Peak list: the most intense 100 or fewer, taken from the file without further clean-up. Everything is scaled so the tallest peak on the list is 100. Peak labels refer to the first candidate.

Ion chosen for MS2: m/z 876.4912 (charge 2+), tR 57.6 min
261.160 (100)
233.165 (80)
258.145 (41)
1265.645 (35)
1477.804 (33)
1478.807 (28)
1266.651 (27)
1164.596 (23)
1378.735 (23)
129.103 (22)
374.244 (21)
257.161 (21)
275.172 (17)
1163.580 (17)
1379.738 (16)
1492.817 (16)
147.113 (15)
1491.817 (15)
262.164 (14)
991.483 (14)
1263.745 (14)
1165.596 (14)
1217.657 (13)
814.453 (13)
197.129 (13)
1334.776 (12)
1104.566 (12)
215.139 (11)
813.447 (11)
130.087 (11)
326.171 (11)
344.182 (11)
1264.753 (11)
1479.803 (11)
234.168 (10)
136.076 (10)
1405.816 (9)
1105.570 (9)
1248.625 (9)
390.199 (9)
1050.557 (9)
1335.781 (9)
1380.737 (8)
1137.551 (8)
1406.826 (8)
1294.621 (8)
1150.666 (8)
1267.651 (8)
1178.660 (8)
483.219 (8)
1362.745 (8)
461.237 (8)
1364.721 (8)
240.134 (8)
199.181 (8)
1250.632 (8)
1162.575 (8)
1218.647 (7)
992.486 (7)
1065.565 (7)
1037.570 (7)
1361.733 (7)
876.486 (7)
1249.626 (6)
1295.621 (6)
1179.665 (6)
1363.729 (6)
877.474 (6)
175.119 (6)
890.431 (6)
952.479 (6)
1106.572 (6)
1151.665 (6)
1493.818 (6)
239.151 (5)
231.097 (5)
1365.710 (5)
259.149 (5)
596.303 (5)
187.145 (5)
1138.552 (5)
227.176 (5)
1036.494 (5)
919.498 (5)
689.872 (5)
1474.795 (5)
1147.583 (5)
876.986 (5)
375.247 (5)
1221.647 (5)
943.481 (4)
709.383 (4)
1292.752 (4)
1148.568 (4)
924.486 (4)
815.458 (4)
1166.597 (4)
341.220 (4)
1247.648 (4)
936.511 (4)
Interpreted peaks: -
Candidate peptides: none found

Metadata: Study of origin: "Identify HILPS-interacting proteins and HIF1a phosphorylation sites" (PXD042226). Sample origin: Homo sapiens. The sample: material: in vitro kinase reaction (recombinant GST-HIF1a); treatment: kinase: PLK1 K82R (kinase-dead control). The digest was prepared with trypsin. Fragmentation was carried out by HCD, with Q Exactive as the instrument.